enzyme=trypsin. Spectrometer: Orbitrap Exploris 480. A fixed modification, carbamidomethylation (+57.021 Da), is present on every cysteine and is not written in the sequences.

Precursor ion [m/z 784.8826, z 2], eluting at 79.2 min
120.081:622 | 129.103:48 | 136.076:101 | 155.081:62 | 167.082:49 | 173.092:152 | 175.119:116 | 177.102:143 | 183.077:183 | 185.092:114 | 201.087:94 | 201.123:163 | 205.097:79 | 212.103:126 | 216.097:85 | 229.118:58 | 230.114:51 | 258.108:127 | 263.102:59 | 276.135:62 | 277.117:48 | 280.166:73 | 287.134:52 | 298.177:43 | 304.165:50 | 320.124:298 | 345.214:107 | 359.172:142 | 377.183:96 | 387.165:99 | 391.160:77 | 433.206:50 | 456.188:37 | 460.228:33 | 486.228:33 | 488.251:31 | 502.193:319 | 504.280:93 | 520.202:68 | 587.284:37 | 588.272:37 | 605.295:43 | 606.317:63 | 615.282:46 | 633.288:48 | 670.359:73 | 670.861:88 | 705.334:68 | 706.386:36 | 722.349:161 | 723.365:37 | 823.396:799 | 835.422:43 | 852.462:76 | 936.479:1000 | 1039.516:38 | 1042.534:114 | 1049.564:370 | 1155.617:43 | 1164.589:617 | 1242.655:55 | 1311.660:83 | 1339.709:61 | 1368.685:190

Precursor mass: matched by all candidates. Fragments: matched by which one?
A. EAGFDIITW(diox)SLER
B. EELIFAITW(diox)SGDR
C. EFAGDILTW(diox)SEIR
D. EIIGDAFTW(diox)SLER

A (EAGFDIITW(diox)SLER).

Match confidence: 90%
Peaks accounted for: {"936.479": "y7", "823.396": "y6", "120.081": "immonium F", "1164.589": "y9", "1049.564": "y8", "502.193": "b5-H2O", "320.124": "int(TW(diox))", "1368.685": "y11", "183.077": "b2-H2O", "201.123": "int(SL)", "722.349": "y5", "173.092": "a2", "177.102": "int(GF-CO)", "258.108": "b3", "175.119": "y1", "387.165": "b4-H2O", "201.087": "b2", "504.280": "y4", "1311.660": "y10", "205.097": "int(GF)", "391.160": "int(AGFD)", "520.202": "b5", "276.135": "int(AGF)", "263.102": "int(FD)", "229.118": "int(DI)", "287.134": "y2-NH3", "230.114": "a3", "433.206": "int(ITW(diox))", "304.165": "y2", "633.288": "b6", "615.282": "b6-H2O", "605.295": "a6", "460.228": "y7-NH3++"}